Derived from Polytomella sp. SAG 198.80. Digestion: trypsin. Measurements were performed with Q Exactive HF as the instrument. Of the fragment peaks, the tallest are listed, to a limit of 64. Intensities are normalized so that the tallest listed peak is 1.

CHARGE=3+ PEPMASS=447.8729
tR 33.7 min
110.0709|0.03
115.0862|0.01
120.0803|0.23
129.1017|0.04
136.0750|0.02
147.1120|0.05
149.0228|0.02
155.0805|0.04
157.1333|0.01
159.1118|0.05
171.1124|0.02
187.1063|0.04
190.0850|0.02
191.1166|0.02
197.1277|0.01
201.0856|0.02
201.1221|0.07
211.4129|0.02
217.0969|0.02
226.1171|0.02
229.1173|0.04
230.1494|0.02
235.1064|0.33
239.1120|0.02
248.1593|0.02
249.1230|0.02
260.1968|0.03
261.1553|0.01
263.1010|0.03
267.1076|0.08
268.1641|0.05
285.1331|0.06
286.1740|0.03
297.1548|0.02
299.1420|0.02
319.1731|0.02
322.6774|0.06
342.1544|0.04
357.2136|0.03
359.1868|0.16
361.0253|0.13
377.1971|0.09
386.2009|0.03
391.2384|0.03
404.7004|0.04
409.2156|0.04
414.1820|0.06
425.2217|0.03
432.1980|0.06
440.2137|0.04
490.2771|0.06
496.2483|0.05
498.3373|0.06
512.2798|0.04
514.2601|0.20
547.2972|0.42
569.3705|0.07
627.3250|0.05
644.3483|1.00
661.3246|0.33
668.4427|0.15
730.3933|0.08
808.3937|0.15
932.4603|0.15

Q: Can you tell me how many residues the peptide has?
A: Its length is 11 residues.

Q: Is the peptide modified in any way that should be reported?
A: No, there is none to report.

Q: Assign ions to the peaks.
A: y1 (147.1120), y2 (248.1593), y3 (377.1971), y4 (514.2601), y5 (661.3246), y6 (808.3937), y6++ (404.7004), y7++ (440.2137), b2 (263.1010), y1-H2O (129.1017), y2-H2O (230.1494), y3-H2O (359.1868), y4-H2O (496.2483), y4-NH3++ (249.1230), y8-H2O (932.4603), a2 (235.1064), FFH internal (432.1980), imm(H) (110.0709), imm(F) (120.0803)

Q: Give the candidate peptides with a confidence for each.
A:
1. DFEAAFFHETK | 99%

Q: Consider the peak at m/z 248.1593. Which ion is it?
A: That peak, m/z 248.1593, is y2: the last 2 residues (TK), charge 1+.

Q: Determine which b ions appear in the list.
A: b2.